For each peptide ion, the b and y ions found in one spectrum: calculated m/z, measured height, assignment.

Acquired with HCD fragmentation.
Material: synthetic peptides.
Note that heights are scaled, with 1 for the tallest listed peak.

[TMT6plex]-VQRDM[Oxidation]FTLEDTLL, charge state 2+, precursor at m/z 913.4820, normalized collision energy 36
```
132.1019 , 0.05 [y1]
245.1860 , 0.20 [y2]
329.2386 , 0.15 [b1]
457.2972 , 0.05 [b2]
562.2920 , 0.15 [b7++]
613.3983 , 0.05 [b3]
618.8340 , 0.10 [b8++]
683.3553 , 0.17 [b9++]
728.4252 , 0.22 [b4]
740.8688 , 1.00 [b10++]
791.3926 , 0.29 [b11++]
847.9347 , 0.05 [b12++]
1480.7303 , 0.02 [b10]
```

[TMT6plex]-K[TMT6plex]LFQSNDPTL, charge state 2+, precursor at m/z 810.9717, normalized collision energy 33
```
233.1496 , 0.03 [y2]
330.2024 , 0.12 [y3]
445.2293 , 0.02 [y4]
531.8392 , 0.03 [b5++]
587.4281 , 0.03 [b1]
588.8607 , 0.05 [b6++]
646.3741 , 1.00 [b7++]
694.9006 , 0.05 [b8++]
700.5121 , 0.02 [b2]
745.4244 , 0.09 [b9++]
847.5806 , 0.02 [b3]
975.6392 , 0.02 [b4]
1176.7141 , 0.02 [b6]
1291.7411 , 0.08 [b7]
```

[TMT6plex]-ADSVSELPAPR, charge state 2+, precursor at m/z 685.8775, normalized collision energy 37
```
175.1190 , 0.15 [y1]
272.1717 , 0.21 [y2]
301.2073 , 0.17 [b1]
343.2088 , 0.03 [y3]
416.2343 , 0.54 [b2]
440.2616 , 0.34 [y4]
503.2663 , 0.22 [b3]
553.3456 , 0.66 [y5]
602.3347 , 0.25 [b4]
682.3882 , 0.05 [y6]
689.3668 , 0.25 [b5]
769.4203 , 0.14 [y7]
818.4093 , 1.00 [b6]
868.4887 , 0.08 [y8]
931.4934 , 0.55 [b7]
955.5208 , 0.58 [y9]
1028.5461 , 0.06 [b8]
1070.5476 , 0.20 [y10]
1099.5833 , 0.12 [b9]
```